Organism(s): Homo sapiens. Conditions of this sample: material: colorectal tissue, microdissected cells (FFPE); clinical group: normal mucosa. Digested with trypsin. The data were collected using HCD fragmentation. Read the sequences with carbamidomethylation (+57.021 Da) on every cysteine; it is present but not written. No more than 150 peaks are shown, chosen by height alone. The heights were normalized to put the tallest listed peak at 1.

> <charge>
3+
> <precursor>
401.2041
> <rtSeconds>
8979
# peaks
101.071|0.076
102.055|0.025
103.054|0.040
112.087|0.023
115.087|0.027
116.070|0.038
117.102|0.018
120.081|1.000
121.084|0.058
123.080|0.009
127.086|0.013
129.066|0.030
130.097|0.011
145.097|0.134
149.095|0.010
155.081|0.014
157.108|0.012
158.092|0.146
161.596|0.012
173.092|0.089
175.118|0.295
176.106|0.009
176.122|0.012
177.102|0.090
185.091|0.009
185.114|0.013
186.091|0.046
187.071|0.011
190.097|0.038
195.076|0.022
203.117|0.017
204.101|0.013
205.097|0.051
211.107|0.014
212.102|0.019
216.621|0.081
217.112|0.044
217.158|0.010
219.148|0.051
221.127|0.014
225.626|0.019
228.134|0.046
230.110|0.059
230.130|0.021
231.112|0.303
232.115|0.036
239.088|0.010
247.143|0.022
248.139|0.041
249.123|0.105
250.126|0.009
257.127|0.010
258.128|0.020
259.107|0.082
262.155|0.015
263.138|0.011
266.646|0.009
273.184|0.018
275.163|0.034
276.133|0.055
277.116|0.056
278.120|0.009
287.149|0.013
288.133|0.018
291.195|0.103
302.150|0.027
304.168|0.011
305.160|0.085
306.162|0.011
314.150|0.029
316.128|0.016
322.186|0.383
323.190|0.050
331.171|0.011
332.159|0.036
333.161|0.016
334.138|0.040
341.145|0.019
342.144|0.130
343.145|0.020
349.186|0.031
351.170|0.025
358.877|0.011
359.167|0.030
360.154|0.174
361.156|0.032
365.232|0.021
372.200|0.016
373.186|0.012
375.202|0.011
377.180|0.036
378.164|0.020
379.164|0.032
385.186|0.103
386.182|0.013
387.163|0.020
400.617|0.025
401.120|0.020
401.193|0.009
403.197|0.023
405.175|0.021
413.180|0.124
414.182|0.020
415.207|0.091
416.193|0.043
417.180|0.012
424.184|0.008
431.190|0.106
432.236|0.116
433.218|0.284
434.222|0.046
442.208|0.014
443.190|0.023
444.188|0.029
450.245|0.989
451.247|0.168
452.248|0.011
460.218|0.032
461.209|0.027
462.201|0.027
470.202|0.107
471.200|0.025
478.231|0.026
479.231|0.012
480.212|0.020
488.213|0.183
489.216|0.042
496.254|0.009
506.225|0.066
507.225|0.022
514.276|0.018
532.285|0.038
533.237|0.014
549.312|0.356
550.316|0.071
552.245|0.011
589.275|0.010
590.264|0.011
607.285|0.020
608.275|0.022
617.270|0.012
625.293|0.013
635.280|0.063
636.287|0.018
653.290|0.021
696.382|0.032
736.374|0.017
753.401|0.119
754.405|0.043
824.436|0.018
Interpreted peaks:
175.118  y1
322.186  y2
161.596  y2²⁺
450.245  y3
225.626  y3²⁺
549.312  y4
275.163  y4²⁺
696.382  y5
753.401  y6
824.436  y7
277.116  b2
378.164  b3
506.225  b5
653.290  b6
157.108  y1-H2O
158.092  y1-NH3
305.160  y2-NH3
432.236  y3-H2O
433.218  y3-NH3
217.112  y3-NH3²⁺
532.285  y4-NH3
266.646  y4-NH3²⁺
736.374  y6-NH3
259.107  b2-H2O
360.154  b3-H2O
431.190  b4-H2O
488.213  b5-H2O
635.280  b6-H2O
102.055  a1
249.123  a2
478.231  a5
625.293  a6
129.066  int(AG)
145.097  int(TA-CO)
155.081  int(TA-H2O)
173.092  int(TA)
177.102  int(GF-CO)
205.097  int(GF)
219.148  int(FV-CO)
228.134  int(VQ)
247.143  int(FV)
248.139  int(QF-CO)
276.133  int(QF)
375.202  int(FVQ)
377.180  int(FTAG)
101.071  imm. Q
112.087  imm. R-NH3
120.081  imm. F
121.084  imm. F 13C
176.122  y1 13C
250.126  a2 13C
278.120  b2 13C
306.162  y2-NH3 13C
323.190  y2 13C
361.156  b3-H2O 13C
434.222  y3-NH3 13C
451.247  y3 13C
452.248  y3 13C2
479.231  a5 13C
489.216  b5-H2O 13C
507.225  b5 13C
550.316  y4 13C
636.287  b6-H2O 13C
754.405  y6 13C
Best candidate: EFTAGFVQFR - very high
Chemical formula: C57H80N14O15 | Calculated monoisotopic mass: 1200.5928 Da | Mass error: -1.9 ppm | Share of listed intensity explained: 71% | Protein match: Intelectin-1 (ITLN1, Q8WWA0) | Location: 230-239 | Observed mass: 1200.590 Da | Residues the ladder does not order: E1-F2